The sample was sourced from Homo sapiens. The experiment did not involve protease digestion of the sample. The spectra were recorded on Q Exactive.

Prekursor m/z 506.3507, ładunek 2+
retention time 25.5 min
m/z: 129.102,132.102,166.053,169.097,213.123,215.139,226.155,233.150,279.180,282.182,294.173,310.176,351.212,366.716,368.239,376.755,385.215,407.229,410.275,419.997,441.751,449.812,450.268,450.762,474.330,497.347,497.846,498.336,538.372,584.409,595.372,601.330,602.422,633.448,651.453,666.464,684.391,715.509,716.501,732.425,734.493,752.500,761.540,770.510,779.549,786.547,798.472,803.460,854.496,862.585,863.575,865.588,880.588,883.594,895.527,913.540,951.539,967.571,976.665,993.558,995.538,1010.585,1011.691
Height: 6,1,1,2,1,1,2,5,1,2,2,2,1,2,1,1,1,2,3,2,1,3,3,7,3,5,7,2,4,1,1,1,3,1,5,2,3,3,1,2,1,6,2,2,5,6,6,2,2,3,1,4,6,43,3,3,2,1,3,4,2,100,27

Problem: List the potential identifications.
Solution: KPALKKLTL
Probability: 99%
Other contenders: -

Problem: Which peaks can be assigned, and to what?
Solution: y1 at 132.102; y2-H2O at 215.139; b2 at 226.155; y2 at 233.150; b3-H2O at 279.180; int PAL at 282.182; b4 at 410.275; y4 at 474.330; prec-H2O++ at 497.347; b5 at 538.372; y5-H2O at 584.409; y5 at 602.422; int PALKKL at 651.453; b6 at 666.464; y6 at 715.509; b7-H2O at 761.540; b7 at 779.549; y7 at 786.547; b8-H2O at 862.585; b8-NH3 at 863.575; y8-H2O at 865.588; b8 at 880.588; y8 at 883.594; prec at 1011.691